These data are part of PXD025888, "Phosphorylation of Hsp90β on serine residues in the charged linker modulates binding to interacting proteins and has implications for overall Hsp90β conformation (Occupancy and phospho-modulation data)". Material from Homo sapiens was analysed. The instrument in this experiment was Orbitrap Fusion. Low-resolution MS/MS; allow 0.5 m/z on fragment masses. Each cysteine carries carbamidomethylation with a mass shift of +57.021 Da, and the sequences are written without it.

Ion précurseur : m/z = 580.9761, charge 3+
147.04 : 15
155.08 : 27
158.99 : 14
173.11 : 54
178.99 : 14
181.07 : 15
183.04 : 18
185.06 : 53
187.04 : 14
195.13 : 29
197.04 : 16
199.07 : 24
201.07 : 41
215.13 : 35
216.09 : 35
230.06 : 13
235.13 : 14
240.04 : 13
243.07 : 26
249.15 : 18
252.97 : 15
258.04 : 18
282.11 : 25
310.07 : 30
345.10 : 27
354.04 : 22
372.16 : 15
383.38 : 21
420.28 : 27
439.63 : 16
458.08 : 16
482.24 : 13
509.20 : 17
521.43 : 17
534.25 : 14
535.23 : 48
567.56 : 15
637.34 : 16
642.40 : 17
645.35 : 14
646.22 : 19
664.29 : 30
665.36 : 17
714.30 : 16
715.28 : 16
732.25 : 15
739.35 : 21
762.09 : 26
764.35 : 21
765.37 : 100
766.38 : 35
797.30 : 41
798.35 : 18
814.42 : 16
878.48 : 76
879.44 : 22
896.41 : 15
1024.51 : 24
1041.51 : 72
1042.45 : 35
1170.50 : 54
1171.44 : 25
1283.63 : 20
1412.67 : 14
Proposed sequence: LSQELEYLTEDVK[Label:13C(6)15N(2)]R[Label:13C(6)15N(4)], probability 99%
Formula: C63[13C]12H123N13[15N]6O27
Precursor mass error: +0.2 ppm
Bond coverage: 12 of 13
Protein match: Nucleoprotein TPR (TPR, P12270)
Species: Homo sapiens
Neutral mass: 1739.906 Da
Residues whose order the peaks leave open: V12-K13
Annotation:
147.04 : 15 none
155.08 : 27 none
158.99 : 14 none
173.11 : 54 a2
178.99 : 14 none
181.07 : 15 none
183.04 : 18 b2-H2O
185.06 : 53 y1
187.04 : 14 none
195.13 : 29 none
197.04 : 16 none
199.07 : 24 none
201.07 : 41 b2
215.13 : 35 none
216.09 : 35 none
230.06 : 13 none
235.13 : 14 none
240.04 : 13 none
243.07 : 26 none
249.15 : 18 none
252.97 : 15 none
258.04 : 18 none
282.11 : 25 none
310.07 : 30 none
345.10 : 27 none
354.04 : 22 none
372.16 : 15 none
383.38 : 21 y6²⁺
420.28 : 27 y3
439.63 : 16 y7²⁺
458.08 : 16 b4
482.24 : 13 none
509.20 : 17 none
521.43 : 17 y8²⁺
534.25 : 14 none
535.23 : 48 y4
567.56 : 15 none
637.34 : 16 none
642.40 : 17 y10²⁺
645.35 : 14 none
646.22 : 19 y5-H2O
664.29 : 30 y5
665.36 : 17 y5 iso1
714.30 : 16 none
715.28 : 16 none
732.25 : 15 none
739.35 : 21 none
762.09 : 26 none
764.35 : 21 none
765.37 : 100 y6
766.38 : 35 y6 iso1
797.30 : 41 none
798.35 : 18 none
814.42 : 16 y13²⁺
878.48 : 76 y7
879.44 : 22 y7 iso1
896.41 : 15 none
1024.51 : 24 y8-NH3
1041.51 : 72 y8
1042.45 : 35 y8 iso1
1170.50 : 54 y9
1171.44 : 25 y9 iso1
1283.63 : 20 y10
1412.67 : 14 y11